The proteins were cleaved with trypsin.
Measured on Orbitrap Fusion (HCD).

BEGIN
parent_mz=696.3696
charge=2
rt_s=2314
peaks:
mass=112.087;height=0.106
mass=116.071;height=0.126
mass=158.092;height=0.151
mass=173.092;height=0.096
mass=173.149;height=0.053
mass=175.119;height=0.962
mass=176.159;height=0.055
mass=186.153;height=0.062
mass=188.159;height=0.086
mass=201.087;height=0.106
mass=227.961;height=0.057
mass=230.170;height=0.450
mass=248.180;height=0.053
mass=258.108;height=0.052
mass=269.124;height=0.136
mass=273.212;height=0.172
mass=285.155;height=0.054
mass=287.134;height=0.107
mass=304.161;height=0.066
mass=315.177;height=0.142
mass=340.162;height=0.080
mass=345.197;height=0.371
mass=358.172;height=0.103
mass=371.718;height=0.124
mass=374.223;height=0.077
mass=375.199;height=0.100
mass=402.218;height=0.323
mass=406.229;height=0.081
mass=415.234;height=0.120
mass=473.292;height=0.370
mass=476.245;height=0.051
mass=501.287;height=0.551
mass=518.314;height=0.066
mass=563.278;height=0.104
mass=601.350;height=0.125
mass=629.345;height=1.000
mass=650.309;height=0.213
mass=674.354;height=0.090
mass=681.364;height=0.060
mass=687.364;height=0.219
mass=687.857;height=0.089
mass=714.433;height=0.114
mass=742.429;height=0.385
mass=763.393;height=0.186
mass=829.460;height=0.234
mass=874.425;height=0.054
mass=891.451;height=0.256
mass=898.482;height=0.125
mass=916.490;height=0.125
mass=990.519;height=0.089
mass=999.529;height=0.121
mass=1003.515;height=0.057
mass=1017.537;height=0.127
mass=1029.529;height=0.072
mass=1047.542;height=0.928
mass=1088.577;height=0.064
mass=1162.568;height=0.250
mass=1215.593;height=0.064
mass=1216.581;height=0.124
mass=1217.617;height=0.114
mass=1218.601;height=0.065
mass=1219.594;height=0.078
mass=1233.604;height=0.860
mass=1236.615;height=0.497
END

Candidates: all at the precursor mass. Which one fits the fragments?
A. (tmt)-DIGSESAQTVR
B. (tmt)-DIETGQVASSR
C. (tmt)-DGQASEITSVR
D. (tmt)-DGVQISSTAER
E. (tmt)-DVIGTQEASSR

Which one? D, (tmt)-DGVQISSTAER.

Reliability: almost certain, 99%
Annotated peaks:
112.087 → R-NH3 immonium
158.092 → y1-NH3
173.092 → int TA
175.119 → y1
201.087 → int AE
230.170 → whole tag
285.155 → int GVQ
287.134 → y2-NH3
304.161 → y2
345.197 → b1
358.172 → y3-NH3
374.223 → a2
375.199 → y3
402.218 → b2
473.292 → a3
476.245 → y4
501.287 → b3
563.278 → y5
601.350 → a4
629.345 → b4
650.309 → y6
687.364 → precursor-H2O^2
687.857 → precursor-NH3^2
714.433 → a5
742.429 → b5
763.393 → y7
829.460 → b6
874.425 → y8-NH3
891.451 → y8
898.482 → b7-H2O
916.490 → b7
990.519 → y9
999.529 → b8-H2O
1017.537 → b8
1029.529 → y10-H2O
1047.542 → y10
1088.577 → b9
1217.617 → b10